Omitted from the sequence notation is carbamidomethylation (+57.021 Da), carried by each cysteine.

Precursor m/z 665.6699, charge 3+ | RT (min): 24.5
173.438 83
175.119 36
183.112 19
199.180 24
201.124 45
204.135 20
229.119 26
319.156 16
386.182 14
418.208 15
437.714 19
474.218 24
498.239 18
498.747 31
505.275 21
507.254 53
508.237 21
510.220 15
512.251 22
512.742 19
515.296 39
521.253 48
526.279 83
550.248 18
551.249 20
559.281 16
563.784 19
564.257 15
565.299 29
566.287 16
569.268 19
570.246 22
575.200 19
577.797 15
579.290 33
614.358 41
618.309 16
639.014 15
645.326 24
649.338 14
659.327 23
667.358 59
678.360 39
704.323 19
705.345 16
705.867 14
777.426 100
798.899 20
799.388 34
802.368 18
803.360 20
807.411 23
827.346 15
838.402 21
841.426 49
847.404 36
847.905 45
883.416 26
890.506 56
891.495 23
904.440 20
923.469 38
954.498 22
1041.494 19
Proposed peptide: [+26.0157]-KYGFHGTSHLYVSGIM[+15.9949]R
P(correct): 0.30
Other possibilities: something unlisted, 0.70
Measured neutral mass: 1993.988 Da
Peak identities: [(175.119, "y1"), (579.290, "y5"), (678.360, "y6"), (841.426, "y7"), (954.498, "y8"), (659.327, "b5"), (904.440, "b8"), (1041.494, "b9"), (521.253, "b9++"), (577.797, "b10++"), (418.208, "y3-NH3"), (515.296, "y5-CH4SO"), (614.358, "y6-CH4SO"), (777.426, "y7-CH4SO"), (890.506, "y8-CH4SO"), (799.388, "b7-H2O"), (512.251, "b9-H2O++"), (512.742, "b9-NH3++"), (569.268, "b10-NH3++")]

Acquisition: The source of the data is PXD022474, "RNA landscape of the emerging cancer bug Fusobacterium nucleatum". Sample origin: Fusobacterium nucleatum subsp. nucleatum ATCC 23726. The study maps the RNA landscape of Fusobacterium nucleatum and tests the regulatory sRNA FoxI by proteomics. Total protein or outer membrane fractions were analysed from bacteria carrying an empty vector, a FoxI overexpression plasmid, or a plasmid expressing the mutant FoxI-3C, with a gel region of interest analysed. Sample details: strain: ATCC 23726. The digestion used trypsin. Which instrument and fragmentation? Orbitrap Fusion and HCD.